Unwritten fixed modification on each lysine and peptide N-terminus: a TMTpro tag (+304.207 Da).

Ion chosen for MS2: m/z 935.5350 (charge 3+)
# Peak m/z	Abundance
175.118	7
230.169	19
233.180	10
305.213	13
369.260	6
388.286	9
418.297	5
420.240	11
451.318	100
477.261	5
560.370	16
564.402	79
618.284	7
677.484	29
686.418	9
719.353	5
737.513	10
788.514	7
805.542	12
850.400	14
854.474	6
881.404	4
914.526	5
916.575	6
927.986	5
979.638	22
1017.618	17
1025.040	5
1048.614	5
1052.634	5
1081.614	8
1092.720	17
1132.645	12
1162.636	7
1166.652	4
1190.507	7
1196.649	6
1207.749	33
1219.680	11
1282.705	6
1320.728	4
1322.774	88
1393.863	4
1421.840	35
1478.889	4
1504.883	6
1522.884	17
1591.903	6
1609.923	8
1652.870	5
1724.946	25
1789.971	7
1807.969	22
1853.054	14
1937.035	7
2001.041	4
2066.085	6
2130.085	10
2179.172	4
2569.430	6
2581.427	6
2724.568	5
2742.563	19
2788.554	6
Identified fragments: {"y1 +K": 451.318, "y2 +I": 564.402, "y3 +I": 677.484, "y4 +Q": 805.542, "y6 +M[+15.9949]E": 1081.614, "y8 +SN": 1282.705, "b1 +K": 737.513, "b1^2": 369.260, "b3 +LE": 979.638, "b4 +L": 1092.720, "b5 +D": 1207.749, "b6 +D": 1322.774, "b7 +V": 1421.840, "b8 +T": 1522.884, "b9 +S": 1609.923, "y4-NH3": 788.514, "y5-H2O": 916.575, "y6-CH4SO": 1017.618, "b8-H2O": 1504.883, "b9-H2O": 1591.903, "intact tag": 305.213}
ID: KLELDDVTSNM[+15.9949]EQIIK (0.99)
Mods: oxidation on M11
Elemental formula: C104[13C]21H213N23[15N]6O39S
Calculated mass: 2803.5823 Da
Precursor mass error: +0.3 ppm
Explained intensity: 59%
Cleavages seen: 13 of 15
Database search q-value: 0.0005
Observed mass: 2803.583 Da
Specificity: one end was not made by the enzyme
Order taken from the database: L2-E3, M11-E12

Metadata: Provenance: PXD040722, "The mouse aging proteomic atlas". This one is from Mus musculus. Experimental condition: strain: C57BL/6J; genotype: wild type; mixed in run: ages 6, 15, 24 and 30 months. Proteins were proteolysed with trypsin. Spectrometer: Orbitrap Fusion Lumos.